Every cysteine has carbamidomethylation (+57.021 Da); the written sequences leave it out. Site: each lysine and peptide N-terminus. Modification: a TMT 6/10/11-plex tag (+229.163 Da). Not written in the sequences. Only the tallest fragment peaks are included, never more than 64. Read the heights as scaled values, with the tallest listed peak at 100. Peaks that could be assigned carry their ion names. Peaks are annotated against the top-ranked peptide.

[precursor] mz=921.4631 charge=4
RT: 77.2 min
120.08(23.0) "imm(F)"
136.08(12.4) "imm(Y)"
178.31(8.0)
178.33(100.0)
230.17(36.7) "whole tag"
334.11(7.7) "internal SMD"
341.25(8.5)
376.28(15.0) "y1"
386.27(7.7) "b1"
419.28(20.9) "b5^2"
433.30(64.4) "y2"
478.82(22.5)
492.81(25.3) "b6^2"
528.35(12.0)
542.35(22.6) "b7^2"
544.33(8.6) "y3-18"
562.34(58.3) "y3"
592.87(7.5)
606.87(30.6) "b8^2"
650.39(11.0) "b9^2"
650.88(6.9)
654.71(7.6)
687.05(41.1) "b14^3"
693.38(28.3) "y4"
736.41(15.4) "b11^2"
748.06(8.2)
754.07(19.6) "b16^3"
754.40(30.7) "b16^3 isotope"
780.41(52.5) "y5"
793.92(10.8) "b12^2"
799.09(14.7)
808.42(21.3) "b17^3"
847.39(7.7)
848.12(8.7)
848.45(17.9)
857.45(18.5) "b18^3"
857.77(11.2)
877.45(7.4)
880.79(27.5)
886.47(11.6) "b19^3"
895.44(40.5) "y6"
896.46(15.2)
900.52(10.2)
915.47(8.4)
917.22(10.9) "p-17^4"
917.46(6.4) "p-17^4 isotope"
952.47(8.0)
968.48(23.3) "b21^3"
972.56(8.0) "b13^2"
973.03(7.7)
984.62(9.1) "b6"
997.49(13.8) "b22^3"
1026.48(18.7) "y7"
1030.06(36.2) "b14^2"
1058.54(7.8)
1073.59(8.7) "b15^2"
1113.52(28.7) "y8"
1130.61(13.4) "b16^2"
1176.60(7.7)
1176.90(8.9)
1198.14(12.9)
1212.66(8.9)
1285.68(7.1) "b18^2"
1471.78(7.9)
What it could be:
#1 RPIIQFVESGDDKN(deam)SNYFSMDSMEGK (fairly high)
PTMs: deamidation on N14; Elemental formula: C152[13C]12H255N36[15N]3O52S2; Theoretical neutral mass: 3681.8263 Da; Bonds covered: 21 of 25; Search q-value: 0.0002; Protein match: Tripartite motif-containing protein 29 (TRIM29, Q14134); Protein positions: 77-102; Organism: Homo sapiens; Precursor neutral mass: 3681.823 Da

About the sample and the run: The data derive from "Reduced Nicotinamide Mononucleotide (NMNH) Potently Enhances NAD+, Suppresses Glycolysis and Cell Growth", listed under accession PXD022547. The sample material stems from Homo sapiens. Cleavage enzyme: trypsin. Acquired on Orbitrap Fusion Lumos with HCD.